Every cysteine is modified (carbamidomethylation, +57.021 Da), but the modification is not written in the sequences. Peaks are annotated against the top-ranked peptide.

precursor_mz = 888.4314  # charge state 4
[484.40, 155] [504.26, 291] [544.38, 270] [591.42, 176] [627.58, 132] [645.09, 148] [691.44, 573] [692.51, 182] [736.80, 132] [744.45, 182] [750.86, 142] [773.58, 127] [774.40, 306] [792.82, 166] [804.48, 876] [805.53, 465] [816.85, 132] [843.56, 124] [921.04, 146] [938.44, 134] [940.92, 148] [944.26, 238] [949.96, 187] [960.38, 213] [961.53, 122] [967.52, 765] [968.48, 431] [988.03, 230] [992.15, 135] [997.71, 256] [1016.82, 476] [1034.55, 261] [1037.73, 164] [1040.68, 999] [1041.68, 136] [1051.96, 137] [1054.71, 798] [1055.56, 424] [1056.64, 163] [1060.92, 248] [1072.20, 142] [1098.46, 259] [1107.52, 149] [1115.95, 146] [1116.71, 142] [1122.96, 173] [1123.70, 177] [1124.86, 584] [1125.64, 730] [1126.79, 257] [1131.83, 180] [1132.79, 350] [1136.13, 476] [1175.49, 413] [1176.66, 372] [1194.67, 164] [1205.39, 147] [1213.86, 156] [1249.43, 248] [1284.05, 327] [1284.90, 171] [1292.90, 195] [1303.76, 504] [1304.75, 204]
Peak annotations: y5 at 544.38; y6 at 691.44; y7 at 804.48; y8 at 967.52; y8^2 at 484.40; y9 at 1054.71; y10 at 1125.64; y11^2 at 645.09; y16^2 at 938.44; y18^2 at 1040.68; y20^2 at 1124.86; y27^3 at 1016.82; b5 at 504.26; b6 at 591.42; b11 at 1175.49; b12 at 1303.76; b22^2 at 1213.86; b23^2 at 1249.43; b24^2 at 1292.90; y6 13C at 692.51; y7 13C at 805.53; y8 13C at 968.48; y9 13C at 1055.56; y10 13C at 1126.79; b11 13C at 1176.66; b12 13C at 1304.75
Rank 1: GDFLASLENDIKPAFGTNQEDYASYIM(ox)NGIIK - highly likely, 90%
Formula: C158H240N38O53S
Monoisotopic mass: 3549.6974 Da
Precursor error: -0.2 ppm
Intensity explained: 60%
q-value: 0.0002
Precursor neutral mass: 3549.696 Da

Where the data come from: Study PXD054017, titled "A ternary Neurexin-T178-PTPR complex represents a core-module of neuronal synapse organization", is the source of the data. Species listed for the study: Mus musculus and Rattus norvegicus. Sample details: material: brain membrane fraction; treatment: affinity purification with anti-NRX1A; method: Orbitrap Elite, CID top10. Enzyme: trypsin. Precursor fragmentation: CID. Expect fragment mass errors of up to 0.5 m/z.